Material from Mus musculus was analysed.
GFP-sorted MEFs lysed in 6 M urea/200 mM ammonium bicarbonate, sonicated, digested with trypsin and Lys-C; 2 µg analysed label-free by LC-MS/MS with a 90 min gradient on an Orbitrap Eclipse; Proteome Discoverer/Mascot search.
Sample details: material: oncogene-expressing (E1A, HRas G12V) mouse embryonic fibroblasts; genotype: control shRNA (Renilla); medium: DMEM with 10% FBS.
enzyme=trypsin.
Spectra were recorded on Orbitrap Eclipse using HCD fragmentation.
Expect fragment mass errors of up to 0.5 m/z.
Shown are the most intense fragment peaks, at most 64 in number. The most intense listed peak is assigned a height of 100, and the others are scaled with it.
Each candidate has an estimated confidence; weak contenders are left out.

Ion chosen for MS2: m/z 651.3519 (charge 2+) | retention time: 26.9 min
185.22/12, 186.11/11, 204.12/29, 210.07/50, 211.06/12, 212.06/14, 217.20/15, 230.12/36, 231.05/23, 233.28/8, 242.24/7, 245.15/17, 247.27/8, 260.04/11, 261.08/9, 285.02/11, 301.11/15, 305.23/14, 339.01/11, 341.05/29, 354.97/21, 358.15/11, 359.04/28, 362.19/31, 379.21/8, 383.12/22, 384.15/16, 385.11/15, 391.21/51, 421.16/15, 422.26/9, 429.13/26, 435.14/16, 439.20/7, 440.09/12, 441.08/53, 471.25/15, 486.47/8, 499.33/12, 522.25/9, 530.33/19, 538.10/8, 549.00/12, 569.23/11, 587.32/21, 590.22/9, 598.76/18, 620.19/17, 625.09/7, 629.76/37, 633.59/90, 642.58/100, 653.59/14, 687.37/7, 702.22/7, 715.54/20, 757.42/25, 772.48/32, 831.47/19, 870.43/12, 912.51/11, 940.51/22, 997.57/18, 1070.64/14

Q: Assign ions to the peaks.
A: y2 +GK at 204.12, y3 +T at 305.23, y4 +G at 362.19, y6 +PA at 530.33, y7 +G at 587.32, y9 +PF at 831.47, b5 at 471.25, b7 +PF at 715.54, b8 +G at 772.48, b10 +PA at 940.51, b11 +G at 997.57, a2 at 242.24, a7 at 687.37, a10 at 912.51, a12 at 1070.64, parent-H2O++ at 642.58

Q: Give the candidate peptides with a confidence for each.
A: RLGGSPFGPAGTGK
Posterior probability: 99%

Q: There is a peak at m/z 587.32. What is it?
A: The signal at m/z 587.32 is annotated y7: the last 7 residues (GPAGTGK), charge 1+.

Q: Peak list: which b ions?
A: b5, b7, b8, b10 and b11.

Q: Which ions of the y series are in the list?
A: y2, y3, y4, y6, y7 and y9.

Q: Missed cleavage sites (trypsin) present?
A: Missed cleavage count: 1; located after R1.